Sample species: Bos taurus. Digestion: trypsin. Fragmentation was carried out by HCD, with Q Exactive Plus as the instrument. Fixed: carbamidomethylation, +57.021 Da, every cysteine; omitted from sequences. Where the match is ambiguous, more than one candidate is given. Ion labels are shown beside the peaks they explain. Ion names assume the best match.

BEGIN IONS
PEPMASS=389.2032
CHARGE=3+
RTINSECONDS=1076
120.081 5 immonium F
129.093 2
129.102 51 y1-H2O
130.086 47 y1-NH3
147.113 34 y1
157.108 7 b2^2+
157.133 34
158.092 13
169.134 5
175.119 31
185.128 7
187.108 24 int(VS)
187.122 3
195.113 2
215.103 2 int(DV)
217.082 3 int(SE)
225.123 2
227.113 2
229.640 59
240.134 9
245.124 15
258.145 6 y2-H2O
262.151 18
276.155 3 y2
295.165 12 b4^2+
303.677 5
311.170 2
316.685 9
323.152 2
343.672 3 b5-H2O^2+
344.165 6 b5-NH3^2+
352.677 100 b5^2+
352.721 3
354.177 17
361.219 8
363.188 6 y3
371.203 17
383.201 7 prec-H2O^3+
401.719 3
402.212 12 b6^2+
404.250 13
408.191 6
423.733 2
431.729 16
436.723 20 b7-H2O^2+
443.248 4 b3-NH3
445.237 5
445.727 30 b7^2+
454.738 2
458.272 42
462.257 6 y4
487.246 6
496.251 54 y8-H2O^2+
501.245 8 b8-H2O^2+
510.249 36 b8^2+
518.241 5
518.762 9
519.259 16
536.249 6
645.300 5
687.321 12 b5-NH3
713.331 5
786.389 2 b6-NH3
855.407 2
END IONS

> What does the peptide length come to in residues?
Number of residues: 9.

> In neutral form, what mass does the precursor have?
It comes to 1164.588 Da, via (m/z − 1.00728) × 3.

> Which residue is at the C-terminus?
Lysine, written K.

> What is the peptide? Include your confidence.
RRFEDVSEK
Confidence: 99%

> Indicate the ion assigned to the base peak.
Peak at m/z 352.677, assigned b5^2+: the first 5 residues (RRFED), charge 2+.

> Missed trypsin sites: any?
No cut occurred after R1 and R2, so the count is 2.

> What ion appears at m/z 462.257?
Peak at m/z 462.257, assigned y4: the last 4 residues (VSEK), charge 1+.